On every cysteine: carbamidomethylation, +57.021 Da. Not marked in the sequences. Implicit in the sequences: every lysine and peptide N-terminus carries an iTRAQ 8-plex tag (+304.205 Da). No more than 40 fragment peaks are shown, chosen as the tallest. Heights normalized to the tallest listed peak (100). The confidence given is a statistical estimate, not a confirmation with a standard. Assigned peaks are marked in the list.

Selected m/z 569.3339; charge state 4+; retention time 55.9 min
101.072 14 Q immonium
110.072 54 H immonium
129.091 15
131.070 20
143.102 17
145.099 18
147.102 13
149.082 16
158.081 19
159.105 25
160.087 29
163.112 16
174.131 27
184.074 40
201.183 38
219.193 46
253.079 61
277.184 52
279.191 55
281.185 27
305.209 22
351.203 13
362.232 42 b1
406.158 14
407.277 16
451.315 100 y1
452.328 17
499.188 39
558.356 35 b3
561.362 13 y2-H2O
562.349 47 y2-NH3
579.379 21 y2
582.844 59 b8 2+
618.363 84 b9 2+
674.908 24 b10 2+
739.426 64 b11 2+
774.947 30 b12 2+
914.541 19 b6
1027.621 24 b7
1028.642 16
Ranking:
  GPVIGWIHAIEAFQK 99%
Modifications: only the fixed ones | Molecular formula: C94[13C]14H168N26[15N]2O25 | Calculated monoisotopic mass: 2273.3146 Da | Matched intensity: 48% | Residues whose order the peaks leave open: P2-V3, I4-W6

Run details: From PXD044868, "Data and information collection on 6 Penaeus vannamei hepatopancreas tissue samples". The biological material was derived from Penaeus vannamei. Sample conditions: material: hepatopancreas; treatment: white spot syndrome virus infection; time: 12 h post infection. Protease for the digest: trypsin. The data come from Q Exactive HF.